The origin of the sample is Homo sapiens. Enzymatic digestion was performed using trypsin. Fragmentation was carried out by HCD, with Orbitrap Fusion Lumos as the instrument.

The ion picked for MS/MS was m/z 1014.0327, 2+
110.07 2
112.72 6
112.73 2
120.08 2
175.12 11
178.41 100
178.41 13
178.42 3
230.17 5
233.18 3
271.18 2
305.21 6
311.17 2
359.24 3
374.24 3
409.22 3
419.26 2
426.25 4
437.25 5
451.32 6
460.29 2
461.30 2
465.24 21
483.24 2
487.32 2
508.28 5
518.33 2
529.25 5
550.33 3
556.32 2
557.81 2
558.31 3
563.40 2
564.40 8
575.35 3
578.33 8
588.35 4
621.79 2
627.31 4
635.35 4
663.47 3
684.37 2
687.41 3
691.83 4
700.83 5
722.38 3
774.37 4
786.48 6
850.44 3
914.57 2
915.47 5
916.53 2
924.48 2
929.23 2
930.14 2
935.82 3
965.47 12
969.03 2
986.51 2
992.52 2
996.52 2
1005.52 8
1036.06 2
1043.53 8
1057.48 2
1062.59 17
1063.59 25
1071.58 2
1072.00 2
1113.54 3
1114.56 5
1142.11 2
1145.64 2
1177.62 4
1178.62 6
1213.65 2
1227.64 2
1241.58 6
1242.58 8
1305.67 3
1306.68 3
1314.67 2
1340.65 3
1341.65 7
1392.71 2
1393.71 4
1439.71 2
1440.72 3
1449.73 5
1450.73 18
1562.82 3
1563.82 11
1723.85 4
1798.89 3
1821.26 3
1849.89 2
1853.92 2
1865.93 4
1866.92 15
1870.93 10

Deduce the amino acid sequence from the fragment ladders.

The precursor sits at m/z 1014.0327 with charge 2+, so the neutral mass is 2026.051 Da.

y ions in order from the C-terminus, measured from water plus a proton (19.018):
y1 175.12: +156.10 = R
y3 359.24: +184.12 = possibly A + L/I (order not shown)
y4 460.29: +101.05 = T
y5 588.35: +128.06 = Q
y6 687.41: +99.06 = V
y7 786.48: +99.07 = V
y9 1062.59: +276.11 = possibly E + F (order not shown)
y10 1177.62: +115.03 = D
y11 1305.67: +128.05 = Q
y12 1392.71: +87.04 = S
y13 1449.73: +57.02 = G
y14 1562.82: +113.09 = L/I
Last y ion to MH+: 464.24 = C(+57.02) with the terminal +304.21

b-ion series, N-terminus onward, starting at 1.007 (a proton):
b1 465.24: +464.23 = C(+57.02) with the terminal +304.21
b2 578.33: +113.09 = L/I
b3 635.35: +57.02 = G
b4 722.38: +87.03 = S
b5 850.44: +128.06 = Q
b6 965.47: +115.03 = D
b8 1241.58: +276.11 = possibly E + F (order not shown)
b9 1340.65: +99.07 = V
b10 1439.71: +99.06 = V

Combined: (+304.21)-C(+57.02)LGSQD[276.11 Da]VVQT[184.12 Da]R. These steps give only the mass of each gap. L = Leu or Ile.

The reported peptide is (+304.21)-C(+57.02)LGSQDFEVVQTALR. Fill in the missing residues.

FE accounts for the 276.11 gap (calc. 276.111).
AL accounts for the 184.12 gap (calc. 184.121).
Total: 2026.048 Da calculated, 2026.051 Da from the precursor.

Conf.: 99%
Fragment annotation:
mz,ion
120.08,immonium F
175.12,y1
271.18,y2-NH3
305.21,intact tag
359.24,y3
437.25,a1
460.29,y4
465.24,b1
550.33,a2
578.33,b2
588.35,y5
635.35,b3
687.41,y6
722.38,b4
786.48,y7
850.44,b5
965.47,b6
1005.52,p-NH3++
1062.59,y9
1177.62,y10
1241.58,b8
1242.58,b8 isotope
1305.67,y11
1306.68,y11 isotope
1340.65,b9
1392.71,y12
1439.71,b10
1440.72,b10 isotope
1449.73,y13
1562.82,y14